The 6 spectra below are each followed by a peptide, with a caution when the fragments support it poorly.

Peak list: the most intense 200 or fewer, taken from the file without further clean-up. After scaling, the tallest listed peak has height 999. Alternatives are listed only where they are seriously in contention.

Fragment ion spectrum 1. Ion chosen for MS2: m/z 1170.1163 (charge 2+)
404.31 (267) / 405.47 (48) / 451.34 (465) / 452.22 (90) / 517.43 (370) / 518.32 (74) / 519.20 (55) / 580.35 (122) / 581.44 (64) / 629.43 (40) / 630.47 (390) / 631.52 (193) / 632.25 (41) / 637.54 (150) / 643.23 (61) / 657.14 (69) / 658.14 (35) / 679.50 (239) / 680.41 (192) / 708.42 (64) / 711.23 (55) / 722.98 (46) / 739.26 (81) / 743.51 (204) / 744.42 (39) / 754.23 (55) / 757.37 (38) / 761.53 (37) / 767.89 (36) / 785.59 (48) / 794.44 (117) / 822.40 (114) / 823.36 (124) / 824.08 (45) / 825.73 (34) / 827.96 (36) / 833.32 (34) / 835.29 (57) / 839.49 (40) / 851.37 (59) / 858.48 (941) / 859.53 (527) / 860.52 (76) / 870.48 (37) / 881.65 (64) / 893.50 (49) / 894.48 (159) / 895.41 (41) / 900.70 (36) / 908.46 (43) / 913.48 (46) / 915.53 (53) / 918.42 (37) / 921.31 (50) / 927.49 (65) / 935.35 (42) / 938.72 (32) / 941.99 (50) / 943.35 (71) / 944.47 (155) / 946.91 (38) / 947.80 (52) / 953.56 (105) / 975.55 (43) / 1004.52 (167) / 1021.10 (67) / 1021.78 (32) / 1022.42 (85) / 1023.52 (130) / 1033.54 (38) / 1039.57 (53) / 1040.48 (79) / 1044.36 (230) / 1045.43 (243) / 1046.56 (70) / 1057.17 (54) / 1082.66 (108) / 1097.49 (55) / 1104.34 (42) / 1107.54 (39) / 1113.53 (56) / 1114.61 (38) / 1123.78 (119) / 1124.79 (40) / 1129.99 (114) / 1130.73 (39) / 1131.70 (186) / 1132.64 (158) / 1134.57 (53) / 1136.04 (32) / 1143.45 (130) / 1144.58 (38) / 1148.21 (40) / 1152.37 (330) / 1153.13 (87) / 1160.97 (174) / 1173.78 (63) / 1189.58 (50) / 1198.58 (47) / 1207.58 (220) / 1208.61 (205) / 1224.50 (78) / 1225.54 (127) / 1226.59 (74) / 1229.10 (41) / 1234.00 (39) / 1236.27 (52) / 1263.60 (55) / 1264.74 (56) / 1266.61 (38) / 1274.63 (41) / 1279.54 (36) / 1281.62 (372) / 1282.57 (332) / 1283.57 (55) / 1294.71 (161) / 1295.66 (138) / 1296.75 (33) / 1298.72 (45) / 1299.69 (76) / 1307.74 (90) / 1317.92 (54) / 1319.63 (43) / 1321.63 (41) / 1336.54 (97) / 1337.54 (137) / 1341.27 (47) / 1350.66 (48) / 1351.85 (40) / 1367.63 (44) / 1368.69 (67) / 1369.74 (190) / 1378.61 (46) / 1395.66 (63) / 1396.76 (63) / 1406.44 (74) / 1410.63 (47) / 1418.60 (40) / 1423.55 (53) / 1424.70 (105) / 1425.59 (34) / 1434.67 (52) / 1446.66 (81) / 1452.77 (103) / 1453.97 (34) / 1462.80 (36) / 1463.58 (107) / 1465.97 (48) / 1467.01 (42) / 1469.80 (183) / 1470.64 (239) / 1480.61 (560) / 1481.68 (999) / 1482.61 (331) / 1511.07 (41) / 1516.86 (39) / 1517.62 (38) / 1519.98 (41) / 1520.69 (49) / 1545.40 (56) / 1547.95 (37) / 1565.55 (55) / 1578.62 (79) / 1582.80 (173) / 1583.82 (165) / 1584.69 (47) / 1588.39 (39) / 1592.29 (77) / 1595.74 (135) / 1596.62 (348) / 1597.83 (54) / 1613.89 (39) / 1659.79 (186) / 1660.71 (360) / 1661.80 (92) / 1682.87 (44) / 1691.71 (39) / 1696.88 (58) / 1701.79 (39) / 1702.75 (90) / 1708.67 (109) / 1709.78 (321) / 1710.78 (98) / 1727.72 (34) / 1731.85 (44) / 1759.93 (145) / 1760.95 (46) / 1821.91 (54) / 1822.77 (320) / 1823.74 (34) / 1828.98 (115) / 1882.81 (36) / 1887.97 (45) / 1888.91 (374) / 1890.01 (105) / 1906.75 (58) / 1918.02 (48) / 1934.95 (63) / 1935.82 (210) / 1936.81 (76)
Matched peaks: 451.34: y1 +K(tmtpro), 580.35: y2 +E, 679.50: y3 +V, 794.44: y4 +D, 1207.58: y7 +YTC(mmts), 1336.54: y8 +E, 1480.61: y10 +GS, 1595.74: y11 +D, 1708.67: y12 +L, 1821.91: y13 +L, 1934.95: y14 +I, 404.31: b1 +(tmtpro)-V, 517.43: b2 +I, 630.47: b3 +L, 743.51: b4 +L, 858.48: b5 +D, 915.53: b6 +G, 1131.70: b8 +SE, 1294.71: b9 +Y, 1659.79: b12 +TC(mmts)D, 1887.97: b14 +VE, 1189.58: y7-H2O, 1319.63: y8-NH3, 405.47: b1 13C, 452.22: y1 13C, 518.32: b2 13C, 631.52: b3 13C, 744.42: b4 13C, 859.53: b5 13C, 1132.64: b8 13C, 1208.61: y7 13C, 1295.66: b9 13C
Top hit: (tmtpro)-VILLDGSEYTC(mmts)DVEK(tmtpro) at M+1 (confidence 99%)
Formula: C90[13C]14H170N18[15N]4O33S2
Calculated mass: 2337.2093 Da
From protein: Band 4.1-like protein 3 (EPB41L3, Q9Y2J2)
Observed mass: 2338.218 Da (M+1 peak)

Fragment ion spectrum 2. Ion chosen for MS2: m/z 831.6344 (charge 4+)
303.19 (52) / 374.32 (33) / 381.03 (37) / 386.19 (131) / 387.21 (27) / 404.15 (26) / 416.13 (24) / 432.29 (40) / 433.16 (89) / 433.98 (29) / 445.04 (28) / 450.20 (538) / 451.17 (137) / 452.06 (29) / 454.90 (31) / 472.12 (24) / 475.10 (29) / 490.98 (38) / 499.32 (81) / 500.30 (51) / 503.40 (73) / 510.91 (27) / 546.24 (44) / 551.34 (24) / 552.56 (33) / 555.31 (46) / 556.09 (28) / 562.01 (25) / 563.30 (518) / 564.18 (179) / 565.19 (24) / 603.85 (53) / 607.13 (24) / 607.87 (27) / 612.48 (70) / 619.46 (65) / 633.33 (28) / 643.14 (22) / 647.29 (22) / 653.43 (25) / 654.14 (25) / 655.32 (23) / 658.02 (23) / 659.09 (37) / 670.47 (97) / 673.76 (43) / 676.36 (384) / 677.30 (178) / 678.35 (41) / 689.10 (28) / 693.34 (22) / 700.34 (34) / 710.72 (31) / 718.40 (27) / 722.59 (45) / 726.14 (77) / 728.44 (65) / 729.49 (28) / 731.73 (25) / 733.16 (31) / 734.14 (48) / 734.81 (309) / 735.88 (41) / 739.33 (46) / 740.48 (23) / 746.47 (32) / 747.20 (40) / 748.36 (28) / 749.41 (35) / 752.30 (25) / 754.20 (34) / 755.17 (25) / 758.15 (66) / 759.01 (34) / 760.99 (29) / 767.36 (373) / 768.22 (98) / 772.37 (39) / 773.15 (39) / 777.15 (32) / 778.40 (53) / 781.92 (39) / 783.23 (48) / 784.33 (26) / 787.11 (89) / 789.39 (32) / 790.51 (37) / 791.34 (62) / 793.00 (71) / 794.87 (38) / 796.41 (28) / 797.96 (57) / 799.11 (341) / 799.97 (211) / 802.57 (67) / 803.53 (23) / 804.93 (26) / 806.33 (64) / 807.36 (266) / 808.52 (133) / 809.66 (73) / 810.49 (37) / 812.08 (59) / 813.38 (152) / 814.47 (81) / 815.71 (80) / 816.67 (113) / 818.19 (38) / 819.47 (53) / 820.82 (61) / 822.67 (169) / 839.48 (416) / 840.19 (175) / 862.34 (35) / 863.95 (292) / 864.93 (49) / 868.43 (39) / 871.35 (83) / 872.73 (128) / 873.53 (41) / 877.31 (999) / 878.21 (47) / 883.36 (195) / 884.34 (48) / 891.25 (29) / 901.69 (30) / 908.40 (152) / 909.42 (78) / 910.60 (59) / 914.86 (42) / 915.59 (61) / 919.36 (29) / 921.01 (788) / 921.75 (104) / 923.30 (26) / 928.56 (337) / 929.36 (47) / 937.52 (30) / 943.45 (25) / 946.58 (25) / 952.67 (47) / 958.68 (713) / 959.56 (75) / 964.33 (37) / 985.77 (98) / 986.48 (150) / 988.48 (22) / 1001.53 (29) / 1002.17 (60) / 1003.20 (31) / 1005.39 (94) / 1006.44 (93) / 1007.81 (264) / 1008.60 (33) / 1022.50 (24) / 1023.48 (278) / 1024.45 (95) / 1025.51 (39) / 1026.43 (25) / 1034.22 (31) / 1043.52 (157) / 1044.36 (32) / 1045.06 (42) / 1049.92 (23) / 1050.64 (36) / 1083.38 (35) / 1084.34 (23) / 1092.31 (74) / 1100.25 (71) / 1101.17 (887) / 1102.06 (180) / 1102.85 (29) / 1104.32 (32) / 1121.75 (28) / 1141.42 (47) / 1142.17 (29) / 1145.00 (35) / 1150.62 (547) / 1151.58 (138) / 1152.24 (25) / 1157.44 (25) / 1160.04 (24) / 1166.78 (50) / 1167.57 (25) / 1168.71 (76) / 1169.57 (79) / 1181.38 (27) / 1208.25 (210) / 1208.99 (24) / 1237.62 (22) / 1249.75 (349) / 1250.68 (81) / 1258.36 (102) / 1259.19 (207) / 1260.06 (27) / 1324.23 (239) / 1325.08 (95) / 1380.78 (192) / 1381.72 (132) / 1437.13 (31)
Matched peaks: 303.19: y2 +QR, 450.20: y3 +M(ox), 563.30: y4 +I, 676.36: y5 +L, 807.36: y6 +M, 908.40: y7 +T, 1023.48: y8 +D, 1237.62: y10 +DV, 799.11: y13^2 +EDD, 670.47: b6^2, 1043.52: b12^2, 1101.17: b13^2 +D, 1150.62: b14^2 +V, 1208.25: b15^2 +D, 1324.23: b17^2 +TM, 1380.78: b18^2 +L, 1005.39: y8-H2O, 1249.75: b16-H2O^2, 433.16: b1 or y3-NH3, 734.81: y12^2 or b7^2, 451.17: y3 13C, 564.18: y4 13C, 677.30: y5 13C, 808.52: y6 13C, 909.42: y7 13C, 1024.45: y8 13C
Top hit: (tmtpro)-QK(tmtpro)DEDDEEEEDDDVDTMLIM(ox)QR at M+1 (confidence 99%)
Formula: C122[13C]14H218N30[15N]4O57S2
Calculated mass: 3321.4998 Da
From protein: Afadin (AFDN, P55196)
Observed mass: 3322.508 Da (M+1 peak)

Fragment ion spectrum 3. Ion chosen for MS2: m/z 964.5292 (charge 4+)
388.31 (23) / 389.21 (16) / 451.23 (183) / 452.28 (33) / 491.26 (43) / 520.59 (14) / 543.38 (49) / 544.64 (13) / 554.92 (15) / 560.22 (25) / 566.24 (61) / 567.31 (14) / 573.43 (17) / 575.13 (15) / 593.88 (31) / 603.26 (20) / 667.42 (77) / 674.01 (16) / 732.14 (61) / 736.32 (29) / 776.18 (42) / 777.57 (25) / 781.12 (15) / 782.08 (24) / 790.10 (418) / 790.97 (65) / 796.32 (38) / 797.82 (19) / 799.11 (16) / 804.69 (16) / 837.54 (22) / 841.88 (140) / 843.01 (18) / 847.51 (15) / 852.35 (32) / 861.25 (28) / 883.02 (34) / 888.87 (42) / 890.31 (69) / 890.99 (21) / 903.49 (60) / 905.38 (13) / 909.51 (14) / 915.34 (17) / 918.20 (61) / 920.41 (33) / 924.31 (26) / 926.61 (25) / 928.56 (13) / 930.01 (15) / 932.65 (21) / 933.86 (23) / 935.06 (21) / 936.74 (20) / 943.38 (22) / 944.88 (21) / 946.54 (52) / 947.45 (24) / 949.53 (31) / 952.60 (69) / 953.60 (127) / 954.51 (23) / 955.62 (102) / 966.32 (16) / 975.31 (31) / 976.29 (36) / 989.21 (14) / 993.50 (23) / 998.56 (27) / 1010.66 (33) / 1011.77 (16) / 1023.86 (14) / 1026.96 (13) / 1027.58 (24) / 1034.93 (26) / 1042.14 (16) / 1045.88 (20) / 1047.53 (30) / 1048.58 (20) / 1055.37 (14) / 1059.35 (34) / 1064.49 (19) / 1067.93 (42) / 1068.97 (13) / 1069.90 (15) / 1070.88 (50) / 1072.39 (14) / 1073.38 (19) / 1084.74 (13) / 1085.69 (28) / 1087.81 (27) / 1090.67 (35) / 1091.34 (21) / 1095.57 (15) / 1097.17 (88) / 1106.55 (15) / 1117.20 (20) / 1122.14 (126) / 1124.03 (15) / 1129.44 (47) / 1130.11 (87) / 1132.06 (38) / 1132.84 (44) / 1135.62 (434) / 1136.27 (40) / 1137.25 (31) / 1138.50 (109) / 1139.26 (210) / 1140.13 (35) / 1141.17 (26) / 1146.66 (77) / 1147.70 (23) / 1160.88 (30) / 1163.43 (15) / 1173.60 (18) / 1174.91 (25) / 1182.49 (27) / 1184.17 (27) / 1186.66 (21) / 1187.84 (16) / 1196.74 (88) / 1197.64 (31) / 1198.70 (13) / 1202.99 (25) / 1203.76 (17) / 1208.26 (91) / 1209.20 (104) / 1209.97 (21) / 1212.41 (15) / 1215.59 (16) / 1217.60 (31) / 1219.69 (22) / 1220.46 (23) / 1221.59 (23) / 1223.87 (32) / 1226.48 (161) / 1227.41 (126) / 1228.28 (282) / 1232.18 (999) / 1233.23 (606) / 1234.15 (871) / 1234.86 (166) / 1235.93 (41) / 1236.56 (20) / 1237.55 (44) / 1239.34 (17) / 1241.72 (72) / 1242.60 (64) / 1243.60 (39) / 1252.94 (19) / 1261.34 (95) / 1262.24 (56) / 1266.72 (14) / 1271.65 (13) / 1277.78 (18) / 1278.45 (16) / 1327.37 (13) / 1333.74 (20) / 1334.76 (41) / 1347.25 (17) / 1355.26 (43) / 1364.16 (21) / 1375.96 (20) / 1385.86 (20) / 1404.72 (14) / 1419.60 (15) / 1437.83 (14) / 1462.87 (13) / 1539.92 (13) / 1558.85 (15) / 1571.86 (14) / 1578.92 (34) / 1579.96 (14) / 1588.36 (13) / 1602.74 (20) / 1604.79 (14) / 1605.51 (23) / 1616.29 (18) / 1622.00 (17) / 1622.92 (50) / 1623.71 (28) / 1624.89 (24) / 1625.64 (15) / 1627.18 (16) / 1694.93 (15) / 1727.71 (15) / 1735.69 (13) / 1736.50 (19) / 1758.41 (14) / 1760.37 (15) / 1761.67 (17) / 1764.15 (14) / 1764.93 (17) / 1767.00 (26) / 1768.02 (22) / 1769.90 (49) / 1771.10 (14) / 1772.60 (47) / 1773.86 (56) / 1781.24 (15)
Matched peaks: 451.23: y1 +K(tmtpro), 566.24: y2 +D, 998.56: y3 +K(tmtpro), 1085.69: y4 +S, 1186.66: y5 +T, 1138.50: y14^2, 1122.14: y21^3, 491.26: b2 +(tmtpro)-AD, 1047.53: b7, 1146.66: b8 +V, 1578.92: b9 +K(tmtpro), 790.10: b9^2, 953.60: b12^2 +PTE, 1196.74: b16^2, 1261.34: b17^2 +E, 1097.17: b21^3, 1135.62: b22^3 +D, 452.28: y1 13C, 567.31: y2 13C, 1048.58: b7 13C, 1147.70: b8 13C, 1187.84: y5 13C, 1579.96: b9 13C
Top hit: (tmtpro)-ADRETVAVK(tmtpro)PTENNEEEFTSK(tmtpro)DK(tmtpro) at M+1 (confidence 98%)
Formula: C142[13C]28H277N35[15N]8O56
Calculated mass: 3853.0852 Da
From protein: Eukaryotic translation initiation factor 5B (EIF5B, O60841)
Observed mass: 3854.088 Da (M+1 peak)

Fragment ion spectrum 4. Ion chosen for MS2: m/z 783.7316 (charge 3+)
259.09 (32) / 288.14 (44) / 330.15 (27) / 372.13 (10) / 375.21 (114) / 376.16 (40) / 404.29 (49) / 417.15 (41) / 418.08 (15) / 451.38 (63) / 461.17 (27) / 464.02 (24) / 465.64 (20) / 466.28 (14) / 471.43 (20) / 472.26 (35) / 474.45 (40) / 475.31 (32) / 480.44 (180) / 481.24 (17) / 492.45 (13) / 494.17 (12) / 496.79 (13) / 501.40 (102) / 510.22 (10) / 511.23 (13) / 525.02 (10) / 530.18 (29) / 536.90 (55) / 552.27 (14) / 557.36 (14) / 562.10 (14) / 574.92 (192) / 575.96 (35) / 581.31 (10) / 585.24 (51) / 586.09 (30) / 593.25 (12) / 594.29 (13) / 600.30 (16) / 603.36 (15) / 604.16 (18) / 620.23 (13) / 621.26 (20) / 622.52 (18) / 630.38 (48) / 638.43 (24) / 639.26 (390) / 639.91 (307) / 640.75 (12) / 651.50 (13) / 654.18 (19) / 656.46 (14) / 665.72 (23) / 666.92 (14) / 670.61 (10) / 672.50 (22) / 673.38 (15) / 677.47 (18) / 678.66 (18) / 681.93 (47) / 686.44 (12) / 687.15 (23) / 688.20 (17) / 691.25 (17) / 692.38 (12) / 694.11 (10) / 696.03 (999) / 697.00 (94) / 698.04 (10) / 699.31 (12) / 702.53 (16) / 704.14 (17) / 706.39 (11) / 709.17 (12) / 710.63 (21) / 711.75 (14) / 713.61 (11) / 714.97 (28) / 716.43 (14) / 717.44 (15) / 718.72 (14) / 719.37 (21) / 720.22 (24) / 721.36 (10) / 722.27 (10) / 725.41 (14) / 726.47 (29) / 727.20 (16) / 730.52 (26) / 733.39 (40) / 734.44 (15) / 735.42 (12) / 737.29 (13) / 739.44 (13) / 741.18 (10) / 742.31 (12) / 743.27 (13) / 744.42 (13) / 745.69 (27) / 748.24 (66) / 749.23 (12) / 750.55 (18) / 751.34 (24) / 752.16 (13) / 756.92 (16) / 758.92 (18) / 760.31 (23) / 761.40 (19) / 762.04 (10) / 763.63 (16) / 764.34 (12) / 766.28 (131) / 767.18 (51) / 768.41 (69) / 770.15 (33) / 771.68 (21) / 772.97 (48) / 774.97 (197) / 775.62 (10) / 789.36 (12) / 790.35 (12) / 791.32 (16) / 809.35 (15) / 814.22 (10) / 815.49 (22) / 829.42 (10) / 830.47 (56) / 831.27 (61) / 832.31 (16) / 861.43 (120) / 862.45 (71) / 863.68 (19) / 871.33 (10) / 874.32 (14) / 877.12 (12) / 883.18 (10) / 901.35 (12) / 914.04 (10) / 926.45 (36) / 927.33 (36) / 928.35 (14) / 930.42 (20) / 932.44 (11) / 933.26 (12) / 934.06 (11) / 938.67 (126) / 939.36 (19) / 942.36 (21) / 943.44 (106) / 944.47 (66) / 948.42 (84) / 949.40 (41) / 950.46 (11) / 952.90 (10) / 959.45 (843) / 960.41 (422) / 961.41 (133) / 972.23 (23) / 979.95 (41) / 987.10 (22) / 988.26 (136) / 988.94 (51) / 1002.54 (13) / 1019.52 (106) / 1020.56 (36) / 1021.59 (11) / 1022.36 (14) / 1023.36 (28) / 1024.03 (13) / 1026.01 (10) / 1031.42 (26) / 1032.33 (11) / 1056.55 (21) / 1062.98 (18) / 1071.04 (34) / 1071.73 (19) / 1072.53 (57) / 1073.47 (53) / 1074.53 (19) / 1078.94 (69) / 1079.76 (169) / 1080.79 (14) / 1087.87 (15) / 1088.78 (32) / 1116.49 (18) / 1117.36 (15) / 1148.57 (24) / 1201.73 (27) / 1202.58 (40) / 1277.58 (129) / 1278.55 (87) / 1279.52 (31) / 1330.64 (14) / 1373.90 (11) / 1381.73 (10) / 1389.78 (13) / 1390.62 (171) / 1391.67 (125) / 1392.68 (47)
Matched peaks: no assignments
Top hit: not identified
Observed mass: 2348.173 Da

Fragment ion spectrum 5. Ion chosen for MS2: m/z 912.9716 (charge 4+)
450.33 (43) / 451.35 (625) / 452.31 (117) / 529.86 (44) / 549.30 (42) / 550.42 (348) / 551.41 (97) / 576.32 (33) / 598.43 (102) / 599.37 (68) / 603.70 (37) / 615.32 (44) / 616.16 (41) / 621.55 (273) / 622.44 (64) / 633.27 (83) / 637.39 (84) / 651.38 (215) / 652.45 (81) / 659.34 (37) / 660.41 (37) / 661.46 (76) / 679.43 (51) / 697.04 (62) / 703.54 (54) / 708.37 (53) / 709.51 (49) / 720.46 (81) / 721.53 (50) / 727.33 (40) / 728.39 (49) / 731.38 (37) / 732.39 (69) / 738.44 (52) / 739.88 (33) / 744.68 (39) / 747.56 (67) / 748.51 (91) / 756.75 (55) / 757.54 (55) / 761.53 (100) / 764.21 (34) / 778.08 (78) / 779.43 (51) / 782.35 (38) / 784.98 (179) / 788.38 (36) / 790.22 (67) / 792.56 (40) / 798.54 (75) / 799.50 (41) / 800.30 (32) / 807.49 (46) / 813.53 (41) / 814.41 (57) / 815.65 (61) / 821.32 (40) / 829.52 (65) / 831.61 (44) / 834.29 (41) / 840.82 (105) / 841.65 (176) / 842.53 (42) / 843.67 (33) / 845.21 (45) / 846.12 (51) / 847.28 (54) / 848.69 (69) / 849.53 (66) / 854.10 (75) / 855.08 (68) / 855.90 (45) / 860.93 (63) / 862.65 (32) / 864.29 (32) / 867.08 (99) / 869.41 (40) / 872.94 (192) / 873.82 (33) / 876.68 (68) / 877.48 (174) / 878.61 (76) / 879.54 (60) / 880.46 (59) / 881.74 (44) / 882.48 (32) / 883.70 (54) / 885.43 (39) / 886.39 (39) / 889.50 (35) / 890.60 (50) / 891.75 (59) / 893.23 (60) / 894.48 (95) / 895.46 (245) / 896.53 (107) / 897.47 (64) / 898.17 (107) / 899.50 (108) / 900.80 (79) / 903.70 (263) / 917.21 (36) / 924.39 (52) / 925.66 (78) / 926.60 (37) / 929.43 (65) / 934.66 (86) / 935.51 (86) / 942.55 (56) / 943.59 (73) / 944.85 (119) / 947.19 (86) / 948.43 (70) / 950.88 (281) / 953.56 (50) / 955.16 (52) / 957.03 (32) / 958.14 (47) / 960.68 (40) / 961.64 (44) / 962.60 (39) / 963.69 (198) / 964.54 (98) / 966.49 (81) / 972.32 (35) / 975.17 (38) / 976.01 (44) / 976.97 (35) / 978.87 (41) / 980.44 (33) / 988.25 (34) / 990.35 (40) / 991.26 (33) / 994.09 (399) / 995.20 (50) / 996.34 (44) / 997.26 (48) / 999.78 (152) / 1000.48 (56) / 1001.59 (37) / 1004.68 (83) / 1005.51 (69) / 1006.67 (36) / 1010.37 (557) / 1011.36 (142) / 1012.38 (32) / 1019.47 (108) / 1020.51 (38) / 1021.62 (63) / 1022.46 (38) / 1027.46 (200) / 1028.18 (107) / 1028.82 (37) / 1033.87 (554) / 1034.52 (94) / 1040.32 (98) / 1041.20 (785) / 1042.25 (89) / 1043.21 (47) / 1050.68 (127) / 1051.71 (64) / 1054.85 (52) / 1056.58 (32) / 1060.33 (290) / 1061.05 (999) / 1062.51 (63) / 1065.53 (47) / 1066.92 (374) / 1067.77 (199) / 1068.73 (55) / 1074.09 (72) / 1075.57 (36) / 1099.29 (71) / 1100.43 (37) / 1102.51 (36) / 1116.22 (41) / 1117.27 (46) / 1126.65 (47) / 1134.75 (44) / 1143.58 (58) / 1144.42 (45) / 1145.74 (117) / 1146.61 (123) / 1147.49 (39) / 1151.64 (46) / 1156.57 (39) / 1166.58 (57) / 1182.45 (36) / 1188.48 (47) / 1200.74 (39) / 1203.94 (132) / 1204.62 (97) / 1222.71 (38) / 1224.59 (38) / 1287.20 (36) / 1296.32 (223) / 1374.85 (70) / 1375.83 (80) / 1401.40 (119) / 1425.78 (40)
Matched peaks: 451.35: y1 +K(tmtpro), 550.42: y2 +V, 651.38: y3 +T, 798.54: y4 +F, 899.50: y5 +T, 877.48: b6, 934.66: b7 +G, 1102.51: b9 +PA, 1145.74: b19^2, 452.31: y1 13C, 551.41: y2 13C, 652.45: y3 13C, 799.50: y4 13C, 878.61: b6 13C
Top hit: (tmtpro)-C(mmts)APGVVGPAEADIDFDIIRNDNDTFTVK(tmtpro) at M+2 (confidence 90%)
Formula: C147[13C]14H254N36[15N]4O51S2
Calculated mass: 3645.8304 Da
From protein: Filamin-A (FLNA, P21333)
Observed mass: 3647.857 Da (M+2 peak)

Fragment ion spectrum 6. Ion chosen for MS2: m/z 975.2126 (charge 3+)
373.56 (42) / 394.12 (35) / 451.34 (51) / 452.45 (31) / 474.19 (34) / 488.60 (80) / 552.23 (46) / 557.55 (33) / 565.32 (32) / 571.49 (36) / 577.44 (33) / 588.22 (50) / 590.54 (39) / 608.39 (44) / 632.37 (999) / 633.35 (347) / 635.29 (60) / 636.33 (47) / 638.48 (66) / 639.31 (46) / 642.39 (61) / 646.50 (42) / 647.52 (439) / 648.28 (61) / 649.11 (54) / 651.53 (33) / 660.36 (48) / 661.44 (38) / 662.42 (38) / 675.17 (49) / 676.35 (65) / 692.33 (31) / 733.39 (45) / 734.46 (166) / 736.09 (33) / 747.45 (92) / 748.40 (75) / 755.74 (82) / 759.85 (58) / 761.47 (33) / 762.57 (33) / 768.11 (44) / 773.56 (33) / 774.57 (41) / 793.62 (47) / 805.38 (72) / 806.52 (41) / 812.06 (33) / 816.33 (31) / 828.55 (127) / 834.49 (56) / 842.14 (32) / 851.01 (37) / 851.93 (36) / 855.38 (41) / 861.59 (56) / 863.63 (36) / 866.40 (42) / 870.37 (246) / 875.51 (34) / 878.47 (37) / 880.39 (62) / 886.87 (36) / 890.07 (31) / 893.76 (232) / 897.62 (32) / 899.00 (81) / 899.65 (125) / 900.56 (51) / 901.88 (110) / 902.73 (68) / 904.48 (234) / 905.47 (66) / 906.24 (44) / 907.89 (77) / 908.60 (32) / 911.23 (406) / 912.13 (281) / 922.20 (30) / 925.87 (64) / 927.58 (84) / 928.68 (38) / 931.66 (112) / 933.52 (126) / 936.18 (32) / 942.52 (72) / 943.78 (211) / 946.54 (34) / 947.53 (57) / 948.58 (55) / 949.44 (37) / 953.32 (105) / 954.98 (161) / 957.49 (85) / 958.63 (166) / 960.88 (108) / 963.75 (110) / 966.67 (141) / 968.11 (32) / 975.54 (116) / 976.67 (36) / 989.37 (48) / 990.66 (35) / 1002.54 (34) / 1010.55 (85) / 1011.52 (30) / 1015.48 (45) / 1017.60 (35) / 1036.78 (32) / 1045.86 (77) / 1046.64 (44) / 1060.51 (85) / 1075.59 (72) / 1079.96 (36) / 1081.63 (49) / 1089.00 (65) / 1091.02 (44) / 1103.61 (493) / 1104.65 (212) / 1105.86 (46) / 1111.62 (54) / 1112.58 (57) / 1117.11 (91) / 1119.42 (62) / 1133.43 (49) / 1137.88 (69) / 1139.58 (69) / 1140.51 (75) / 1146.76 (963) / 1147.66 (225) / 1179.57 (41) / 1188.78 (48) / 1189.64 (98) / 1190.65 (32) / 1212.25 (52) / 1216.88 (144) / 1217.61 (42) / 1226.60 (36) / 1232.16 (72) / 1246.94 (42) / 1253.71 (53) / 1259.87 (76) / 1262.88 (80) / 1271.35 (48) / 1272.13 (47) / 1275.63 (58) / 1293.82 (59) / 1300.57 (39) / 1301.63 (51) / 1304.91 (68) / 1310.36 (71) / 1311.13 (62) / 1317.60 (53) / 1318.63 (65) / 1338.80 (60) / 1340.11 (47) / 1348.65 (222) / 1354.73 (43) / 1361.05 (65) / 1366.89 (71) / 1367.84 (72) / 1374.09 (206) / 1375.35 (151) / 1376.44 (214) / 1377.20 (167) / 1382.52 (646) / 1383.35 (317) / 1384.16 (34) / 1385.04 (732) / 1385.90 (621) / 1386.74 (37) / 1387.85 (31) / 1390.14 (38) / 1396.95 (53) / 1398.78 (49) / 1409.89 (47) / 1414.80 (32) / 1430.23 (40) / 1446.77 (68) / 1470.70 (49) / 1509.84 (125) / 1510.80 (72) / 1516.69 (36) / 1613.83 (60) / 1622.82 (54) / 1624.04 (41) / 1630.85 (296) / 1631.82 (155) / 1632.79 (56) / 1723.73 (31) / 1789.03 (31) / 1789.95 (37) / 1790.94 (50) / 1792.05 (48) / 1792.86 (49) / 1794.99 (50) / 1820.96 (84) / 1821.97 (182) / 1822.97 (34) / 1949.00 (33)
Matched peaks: 474.19: y4, 632.37: y6 +GT, 747.45: y7 +D, 1293.82: y9 +NK(tmtpro), 647.52: y9^2, 1509.84: y11 +TD, 755.74: y11^2, 1622.82: y12 +I, 1820.96: y14 +PT, 911.23: y14^2, 1949.00: y15 +Q, 1010.55: y16^2 +A, 1060.51: y17^2 +V, 870.37: y19^3 +GK(tmtpro), 1348.65: y20^2 +S, 931.66: y21^3 +P, 805.38: b5, 904.48: b6 +V, 488.60: b7^2 +A, 1103.61: b8 +Q, 1301.63: b10 +PT, 1414.80: b11 +I, 1630.85: b13 +TD, 1146.76: b16^2 +NK(tmtpro)D, 1375.35: b21^2, 957.49: b7-H2O, 958.63: b7-NH3, 1216.88: b18-H2O^2, 633.35: y6 13C, 806.52: b5 13C, 905.47: b6 13C, 1104.65: b8 13C, 1510.80: y11 13C, 1631.82: b13 13C
Top hit: MPSGK(tmtpro)VAQPTITDNK(tmtpro)DGTVTVR (confidence 99%)
Formula: C113[13C]14H217N31[15N]4O40S
Calculated mass: 2922.6094 Da
From protein: Filamin-A (FLNA, P21333)
Observed mass: 2922.616 Da

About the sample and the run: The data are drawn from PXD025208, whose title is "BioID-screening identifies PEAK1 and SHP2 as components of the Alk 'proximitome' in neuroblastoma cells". Origin (species): Homo sapiens. The proteins underwent trypsin digestion. Spectra were acquired by CID fragmentation; the instrument was Orbitrap Fusion Lumos. MS2 resolution: low (0.5 m/z tolerance).